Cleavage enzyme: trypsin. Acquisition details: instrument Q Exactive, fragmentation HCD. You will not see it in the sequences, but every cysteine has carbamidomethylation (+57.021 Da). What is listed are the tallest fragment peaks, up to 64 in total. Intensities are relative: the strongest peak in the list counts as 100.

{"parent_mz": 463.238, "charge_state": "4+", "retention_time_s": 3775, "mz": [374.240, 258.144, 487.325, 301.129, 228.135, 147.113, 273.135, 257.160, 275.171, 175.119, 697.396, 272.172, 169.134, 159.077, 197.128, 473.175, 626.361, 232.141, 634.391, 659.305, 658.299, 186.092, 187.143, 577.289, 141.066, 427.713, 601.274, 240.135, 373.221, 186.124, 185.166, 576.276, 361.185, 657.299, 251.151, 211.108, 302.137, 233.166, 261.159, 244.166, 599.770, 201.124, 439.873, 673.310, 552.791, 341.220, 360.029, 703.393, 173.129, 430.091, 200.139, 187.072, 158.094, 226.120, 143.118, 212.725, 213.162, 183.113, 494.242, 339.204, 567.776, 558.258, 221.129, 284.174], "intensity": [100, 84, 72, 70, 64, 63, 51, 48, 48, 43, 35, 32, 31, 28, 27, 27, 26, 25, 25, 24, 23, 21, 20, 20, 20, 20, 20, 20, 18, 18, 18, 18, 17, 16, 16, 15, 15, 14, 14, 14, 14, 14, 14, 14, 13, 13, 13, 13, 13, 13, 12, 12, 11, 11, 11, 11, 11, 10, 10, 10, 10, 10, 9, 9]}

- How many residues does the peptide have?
  17 residues in total.

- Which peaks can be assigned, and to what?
  y1 +K (147.113), y2 +Q (275.171), y3 +V (374.240), y4 +L (487.325), y4²⁺ (244.166), y5 +F (634.391), b2 +HY (301.129), b4 +GD (473.175), b5 +K (601.274), b8²⁺ +PVG (427.713), b11²⁺ +M(+15.99)GG (558.258), y2-H2O (257.160), y2-NH3 (258.144), b12-H2O²⁺ (599.770), b13-H2O²⁺ (673.310), a2 (273.135), internal-GT-H2O (141.066), internal-GT (159.077), internal-PV-CO (169.134), internal-LV-CO (185.166), internal-PV (197.128), internal-VQ-CO (200.139), internal-LV (213.162), internal-VQ (228.135), internal-FL-CO (233.166), internal-FL (261.159), internal-LVQ (341.220)

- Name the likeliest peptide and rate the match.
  {"HYGDKPVGM(+15.99)GGTFLVQK": 0.99}

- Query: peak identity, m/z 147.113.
  The ion observed at m/z 147.113 is y1. It represents the last residue (K), charge 1+.

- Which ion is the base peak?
  mz=374.240; ion=y3; description=the last 3 residues (VQK), charge 1+

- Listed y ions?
  y1, y2, y3, y4 and y5.

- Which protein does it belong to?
  Ester hydrolase C11orf54 homolog (Q5U2Q3), residues 195 to 211; number of other genes with the same peptide: 1.